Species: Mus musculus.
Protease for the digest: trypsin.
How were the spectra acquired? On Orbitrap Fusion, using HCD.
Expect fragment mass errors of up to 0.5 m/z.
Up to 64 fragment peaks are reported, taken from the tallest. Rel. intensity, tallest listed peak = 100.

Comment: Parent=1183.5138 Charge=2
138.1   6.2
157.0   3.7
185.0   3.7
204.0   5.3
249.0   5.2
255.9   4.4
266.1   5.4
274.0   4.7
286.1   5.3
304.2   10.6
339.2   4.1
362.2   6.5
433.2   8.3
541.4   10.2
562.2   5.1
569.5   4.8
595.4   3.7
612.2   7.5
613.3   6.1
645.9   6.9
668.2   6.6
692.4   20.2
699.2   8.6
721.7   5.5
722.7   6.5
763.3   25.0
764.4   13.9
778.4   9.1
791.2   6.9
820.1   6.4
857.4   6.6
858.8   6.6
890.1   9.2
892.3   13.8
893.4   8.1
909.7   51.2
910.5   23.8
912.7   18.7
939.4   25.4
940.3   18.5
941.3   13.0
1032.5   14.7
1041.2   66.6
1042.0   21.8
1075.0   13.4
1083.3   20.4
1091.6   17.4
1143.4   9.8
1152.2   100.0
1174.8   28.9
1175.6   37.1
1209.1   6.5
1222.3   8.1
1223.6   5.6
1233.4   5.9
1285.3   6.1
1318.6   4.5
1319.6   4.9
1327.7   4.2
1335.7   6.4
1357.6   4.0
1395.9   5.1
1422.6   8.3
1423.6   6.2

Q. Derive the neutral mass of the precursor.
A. Using (m/z − 1.00728) × 2, the mass is 2365.013 Da.

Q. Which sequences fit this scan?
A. SPTPSAASSSASNSELEAGSDEER [very high]

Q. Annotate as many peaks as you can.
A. y2 +ER = 304.2; y3 +E = 433.2; y6 +GSD = 692.4; y7 +A = 763.3; y8 +E = 892.3; y12 = 1335.7; y12^2+ = 668.2; y13 +S = 1422.6; y21^2+ = 1041.2; y22^2+ +T = 1091.6; b2 +SP = 185.0; b6 = 541.4; b7 +A = 612.2; b8 +S = 699.2; y12-NH3 = 1318.6; y7 13C = 764.4; y8 13C = 893.4; y13 13C = 1423.6